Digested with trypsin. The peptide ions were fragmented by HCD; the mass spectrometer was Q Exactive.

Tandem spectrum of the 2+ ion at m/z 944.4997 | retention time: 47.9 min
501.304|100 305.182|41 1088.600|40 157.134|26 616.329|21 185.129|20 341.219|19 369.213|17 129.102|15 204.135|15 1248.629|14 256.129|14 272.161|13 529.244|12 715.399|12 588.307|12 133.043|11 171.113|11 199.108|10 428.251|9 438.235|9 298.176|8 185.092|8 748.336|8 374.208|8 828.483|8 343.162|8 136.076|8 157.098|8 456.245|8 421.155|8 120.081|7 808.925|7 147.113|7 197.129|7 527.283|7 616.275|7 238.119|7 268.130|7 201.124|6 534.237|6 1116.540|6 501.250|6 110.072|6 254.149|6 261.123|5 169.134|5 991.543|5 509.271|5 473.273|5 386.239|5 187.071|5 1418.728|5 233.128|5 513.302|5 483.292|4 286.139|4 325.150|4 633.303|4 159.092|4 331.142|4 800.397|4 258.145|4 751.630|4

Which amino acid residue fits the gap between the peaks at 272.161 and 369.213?
The gap comes to 97.052. The residue that fits is proline (P), residue mass 97.053.

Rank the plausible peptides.
AISPTGLC(cam)PYLVDPVTGK
Confidence: 99%

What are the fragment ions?
129.102 -> y1-H2O | 133.043 -> Imm-C(cam) | 136.076 -> Imm-Y | 147.113 -> y1 | 157.098 -> SP-CO internal | 157.134 -> a2 | 169.134 -> PV-CO internal | 171.113 -> GL internal | 185.092 -> SP internal | 185.129 -> b2 | 197.129 -> PV internal | 199.108 -> PT internal | 201.124 -> IS internal | 204.135 -> y2 | 233.128 -> PY-CO internal | 238.119 -> PTG-H2O internal | 254.149 -> b3-H2O | 256.129 -> PTG internal | 258.145 -> VTG internal | 261.123 -> PY internal | 268.130 -> SPT-H2O internal | 272.161 -> b3 | 286.139 -> SPT internal | 298.176 -> ISP internal | 305.182 -> y3 | 331.142 -> GLC(cam) internal | 341.219 -> a4 | 343.162 -> SPTG internal | 369.213 -> b4 | 374.208 -> PYL internal | 386.239 -> y4-H2O | 421.155 -> C(cam)PY internal | 473.273 -> PYLV internal | 483.292 -> y5-H2O | 501.304 -> y5 | 509.271 -> b6-H2O | 527.283 -> b6 | 529.244 -> PTGLC(cam) internal | 534.237 -> LC(cam)PY internal | 588.307 -> PYLVD internal | 616.329 -> y6 | 715.399 -> y7 | 800.397 -> b8 | 808.925 -> y15++ | 828.483 -> y8 | 991.543 -> y9 | 1088.600 -> y10 | 1248.629 -> y11 | 1418.728 -> y13